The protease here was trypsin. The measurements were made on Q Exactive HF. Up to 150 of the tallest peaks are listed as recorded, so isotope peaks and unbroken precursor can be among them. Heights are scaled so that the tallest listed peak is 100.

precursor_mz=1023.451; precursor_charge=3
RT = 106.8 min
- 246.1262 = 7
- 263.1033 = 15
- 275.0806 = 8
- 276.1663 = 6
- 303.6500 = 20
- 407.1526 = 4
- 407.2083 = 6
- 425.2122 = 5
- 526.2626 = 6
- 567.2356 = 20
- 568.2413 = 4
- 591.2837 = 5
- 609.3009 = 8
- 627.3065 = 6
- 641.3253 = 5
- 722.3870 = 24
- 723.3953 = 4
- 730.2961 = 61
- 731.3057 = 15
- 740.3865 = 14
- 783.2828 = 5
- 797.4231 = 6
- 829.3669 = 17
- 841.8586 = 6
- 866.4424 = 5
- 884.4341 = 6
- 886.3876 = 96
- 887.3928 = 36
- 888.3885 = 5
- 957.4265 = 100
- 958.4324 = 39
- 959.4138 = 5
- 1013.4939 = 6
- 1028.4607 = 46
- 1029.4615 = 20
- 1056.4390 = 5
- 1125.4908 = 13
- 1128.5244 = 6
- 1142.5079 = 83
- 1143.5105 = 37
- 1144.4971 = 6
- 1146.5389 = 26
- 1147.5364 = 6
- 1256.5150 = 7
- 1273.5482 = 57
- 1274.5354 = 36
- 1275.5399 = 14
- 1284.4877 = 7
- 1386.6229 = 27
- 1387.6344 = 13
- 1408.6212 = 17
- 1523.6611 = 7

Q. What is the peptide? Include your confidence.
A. VSTHTTIGSFDFDNC(+57.02)LMNAAGVYC(+57.02)MTR
Assignment confidence: confident, 99%
Close rivals: none in contention

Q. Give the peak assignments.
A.
- y8, 957.4265
- y7, 886.3876
- y10, 1142.5079
- y5, 730.2961
- y11, 1273.5482
- y9, 1028.4607
- y8 13C, 958.4324
- y10 13C, 1143.5105
- y7 13C, 887.3928
- y12, 1386.6229
- b11, 1146.5389
- b7-H2O, 722.3870
- y4, 567.2356
- y9 13C, 1029.4615
- b13, 1408.6212
- y6, 829.3669
- int(FD), 263.1033
- y5 13C, 731.3057
- b7, 740.3865
- y10-NH3, 1125.4908
- y12 13C, 1387.6344
- int(NC(+57.02)), 275.0806
- b6-H2O, 609.3009
- y11-NH3, 1256.5150
- b9, 884.4341
- y3, 407.2083
- b15++, 841.8586
- b6, 627.3065
- b11-H2O, 1128.5244
- y2, 276.1663
- b10-H2O, 1013.4939
- b8, 797.4231
- b5, 526.2626
- b11 13C, 1147.5364
- y7 13C2, 888.3885
- b19++, 1056.4390
- b9-H2O, 866.4424
- b4, 425.2122
- b7-H2O 13C, 723.3953
- int(GSFD), 407.1526
- y4 13C, 568.2413

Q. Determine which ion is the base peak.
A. It is y8 at m/z 957.4265: the last 8 residues (AGVYCMTR), charge 1+.

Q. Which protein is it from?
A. Dihydroorotate dehydrogenase (pyrD, A0AAX1JZC7), residues 2 to 28.

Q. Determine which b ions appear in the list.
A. b4, b5, b6, b7, b8, b9, b11, b13, b15 and b19.